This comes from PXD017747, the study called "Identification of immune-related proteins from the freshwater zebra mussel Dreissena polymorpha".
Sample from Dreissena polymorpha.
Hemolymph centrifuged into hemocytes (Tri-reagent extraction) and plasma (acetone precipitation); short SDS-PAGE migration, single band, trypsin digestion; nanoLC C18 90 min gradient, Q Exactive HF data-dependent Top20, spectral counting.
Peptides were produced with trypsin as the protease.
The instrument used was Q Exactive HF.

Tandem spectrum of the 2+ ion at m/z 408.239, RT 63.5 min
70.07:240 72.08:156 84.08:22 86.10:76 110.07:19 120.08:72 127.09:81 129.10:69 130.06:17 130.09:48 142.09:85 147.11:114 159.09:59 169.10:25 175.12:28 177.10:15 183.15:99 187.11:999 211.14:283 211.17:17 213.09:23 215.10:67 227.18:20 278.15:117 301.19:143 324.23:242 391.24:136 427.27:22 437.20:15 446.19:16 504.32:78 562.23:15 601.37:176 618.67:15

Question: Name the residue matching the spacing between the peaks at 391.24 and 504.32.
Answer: A difference of 113.08 is observed; it matches leucine or isoleucine (L/I), residue mass 113.08.

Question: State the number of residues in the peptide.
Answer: The peptide is 7 residues long.

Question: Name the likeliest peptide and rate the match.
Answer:
- DVPLLMK, probability 98%

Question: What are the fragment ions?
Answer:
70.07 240 imm(P)
72.08 156 imm(V)
84.08 22 imm(K-NH3)
86.10 76 imm(L/I)
110.07 19 n/a
120.08 72 n/a
127.09 81 n/a
129.10 69 y1-H2O
130.06 17 n/a
130.09 48 y1-NH3
142.09 85 n/a
147.11 114 y1
159.09 59 n/a
169.10 25 n/a
175.12 28 n/a
177.10 15 n/a
183.15 99 internal PL-CO
187.11 999 a2
211.14 283 internal PL
211.17 17 n/a
213.09 23 n/a
215.10 67 b2
227.18 20 internal LL
278.15 117 y2
301.19 143 y5^2
324.23 242 internal PLL
391.24 136 y3
427.27 22 n/a
437.20 15 n/a
446.19 16 n/a
504.32 78 y4
562.23 15 n/a
601.37 176 y5
618.67 15 n/a

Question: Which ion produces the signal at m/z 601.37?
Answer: m/z 601.37 represents y5, namely the last 5 residues (PLLMK), charge 1+.

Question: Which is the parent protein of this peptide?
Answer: Ras GTPase-activating-like protein IQGAP1 (DPMN_106592, A0A9D4K591), residues 526 to 532 (other genes whose proteins hold it: 1).

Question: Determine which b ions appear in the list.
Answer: b2.